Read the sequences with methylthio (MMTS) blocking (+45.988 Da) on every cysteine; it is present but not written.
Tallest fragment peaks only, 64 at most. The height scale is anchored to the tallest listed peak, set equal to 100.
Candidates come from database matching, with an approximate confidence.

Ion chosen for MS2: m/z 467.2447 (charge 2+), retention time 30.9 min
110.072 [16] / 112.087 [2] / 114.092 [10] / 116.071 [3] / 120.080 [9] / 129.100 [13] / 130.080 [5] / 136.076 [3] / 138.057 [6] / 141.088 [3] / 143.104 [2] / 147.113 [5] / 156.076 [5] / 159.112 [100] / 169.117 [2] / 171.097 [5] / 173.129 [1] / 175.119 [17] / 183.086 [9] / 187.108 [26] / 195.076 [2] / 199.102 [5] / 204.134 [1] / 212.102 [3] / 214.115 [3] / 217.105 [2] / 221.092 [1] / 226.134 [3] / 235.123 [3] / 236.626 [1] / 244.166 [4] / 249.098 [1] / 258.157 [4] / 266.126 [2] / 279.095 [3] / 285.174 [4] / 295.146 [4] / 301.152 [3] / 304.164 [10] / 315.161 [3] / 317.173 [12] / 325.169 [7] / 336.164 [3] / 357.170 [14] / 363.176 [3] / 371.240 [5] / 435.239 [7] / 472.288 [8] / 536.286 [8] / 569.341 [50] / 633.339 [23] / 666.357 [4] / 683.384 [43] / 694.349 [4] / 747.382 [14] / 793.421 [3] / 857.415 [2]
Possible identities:
1. SVNPTLM(ox)R: 99%
Modified residues: oxidation on M7 | Calculated mass: 932.4750 Da | Observed mass: 932.475 Da | Order not shown by the fragments: S1-V2, L6-M7
What each peak is:
110.072 [16] [?] / 112.087 [2] [imm. R-NH3] / 114.092 [10] [?] / 116.071 [3] [?] / 120.080 [9] [?] / 129.100 [13] [?] / 130.080 [5] [?] / 136.076 [3] [?] / 138.057 [6] [?] / 141.088 [3] [?] / 143.104 [2] [?] / 147.113 [5] [?] / 156.076 [5] [?] / 159.112 [100] [a(2)] / 169.117 [2] [?] / 171.097 [5] [?] / 173.129 [1] [?] / 175.119 [17] [y(1)] / 183.086 [9] [?] / 187.108 [26] [b(2)] / 195.076 [2] [?] / 199.102 [5] [?] / 204.134 [1] [?] / 212.102 [3] [int NP] / 214.115 [3] [?] / 217.105 [2] [?] / 221.092 [1] [?] / 226.134 [3] [?] / 235.123 [3] [?] / 236.626 [1] [?] / 244.166 [4] [?] / 249.098 [1] [?] / 258.157 [4] [y(2)-CH4SO] / 266.126 [2] [?] / 279.095 [3] [?] / 285.174 [4] [y(5)-CH4SO++] / 295.146 [4] [?] / 301.152 [3] [b(3)] / 304.164 [10] [?] / 315.161 [3] [?] / 317.173 [12] [y(5)++] / 325.169 [7] [?] / 336.164 [3] [?] / 357.170 [14] [?] / 363.176 [3] [?] / 371.240 [5] [y(3)-CH4SO] / 435.239 [7] [y(3)] / 472.288 [8] [y(4)-CH4SO] / 536.286 [8] [y(4)] / 569.341 [50] [y(5)-CH4SO] / 633.339 [23] [y(5)] / 666.357 [4] [?] / 683.384 [43] [y(6)-CH4SO] / 694.349 [4] [?] / 747.382 [14] [y(6)] / 793.421 [3] [?] / 857.415 [2] [?]

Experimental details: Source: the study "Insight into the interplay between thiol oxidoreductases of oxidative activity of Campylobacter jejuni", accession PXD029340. This sample is of Campylobacter jejuni subsp. jejuni 81116 origin. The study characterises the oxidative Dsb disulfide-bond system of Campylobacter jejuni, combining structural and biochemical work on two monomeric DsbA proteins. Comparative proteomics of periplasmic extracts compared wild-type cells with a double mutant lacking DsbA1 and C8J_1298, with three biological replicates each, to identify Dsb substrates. Periplasmic extracts (TSE osmotic shock), TCA precipitation, TCEP reduction, MMTS blocking, trypsin digestion, Oasis SPE; nanoAcquity UPLC BEH C18 (160 min ACN gradient) coupled to Q Exactive; pooled samples also measured in three m/z ranges. The sample: strain: 81116; genome: CP000814; material: cells; extract: periplasmic proteins (osmotic shock, TCA precipitation); medium: BHI with 5% fetal bovine serum; time: 16-18 h; setting: microaerobic, 37 °C. The proteins underwent trypsin digestion. Instrument = Q Exactive.